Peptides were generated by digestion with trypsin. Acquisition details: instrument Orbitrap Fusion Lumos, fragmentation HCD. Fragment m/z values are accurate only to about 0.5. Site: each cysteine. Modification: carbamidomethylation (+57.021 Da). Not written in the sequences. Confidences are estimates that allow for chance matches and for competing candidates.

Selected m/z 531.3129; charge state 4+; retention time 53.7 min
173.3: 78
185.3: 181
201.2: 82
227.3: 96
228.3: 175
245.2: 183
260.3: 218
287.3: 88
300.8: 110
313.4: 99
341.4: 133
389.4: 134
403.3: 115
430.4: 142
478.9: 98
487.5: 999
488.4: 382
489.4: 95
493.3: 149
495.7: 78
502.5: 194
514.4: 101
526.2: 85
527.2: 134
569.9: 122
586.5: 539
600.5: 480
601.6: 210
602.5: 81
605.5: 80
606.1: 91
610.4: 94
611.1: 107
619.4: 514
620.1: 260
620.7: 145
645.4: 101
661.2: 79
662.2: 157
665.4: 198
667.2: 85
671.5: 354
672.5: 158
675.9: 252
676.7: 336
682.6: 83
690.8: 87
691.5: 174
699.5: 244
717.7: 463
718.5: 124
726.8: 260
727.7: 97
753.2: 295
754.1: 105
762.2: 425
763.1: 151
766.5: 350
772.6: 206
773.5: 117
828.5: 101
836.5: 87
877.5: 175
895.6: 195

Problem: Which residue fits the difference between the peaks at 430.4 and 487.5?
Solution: Gap of 57.1 observed, consistent with residue mass 57.0 for glycine (G).

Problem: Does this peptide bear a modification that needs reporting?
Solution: No modification to report.

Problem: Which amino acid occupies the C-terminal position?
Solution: K, lysine.

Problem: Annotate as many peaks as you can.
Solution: 487.5 (y5), 619.4 (b12 2+), 600.5 (y6), 717.7 (b14-H2O 2+), 762.2 (b15 2+), 488.4 (y5 isotope), 671.5 (y7), 753.2 (b15-H2O 2+), 726.8 (b14 2+), 675.9 (b13 2+ or y14 2+), 260.3 (y2), 601.6 (y6 isotope), 772.6 (y8 or b7), 672.5 (y7 isotope), 430.4 (y4), 527.2 (precursor-H2O 4+), 569.9 (b11 2+), 403.3 (b4), 300.8 (y6 2+), 667.2 (b13-H2O 2+ or y14-H2O 2+)

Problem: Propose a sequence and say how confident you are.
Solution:
* ASEDLKKHGATVLTALGGILK: 99%

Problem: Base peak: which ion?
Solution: The peak at m/z 487.5 is assigned to y5, which represents the last 5 residues (GGILK), charge 1+.

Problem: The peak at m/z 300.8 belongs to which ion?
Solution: Identity of m/z 300.8: y6 2+ - the last 6 residues (LGGILK), charge 2+.

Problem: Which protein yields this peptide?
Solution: Myoglobin (MB, P02144), residues 58 to 78.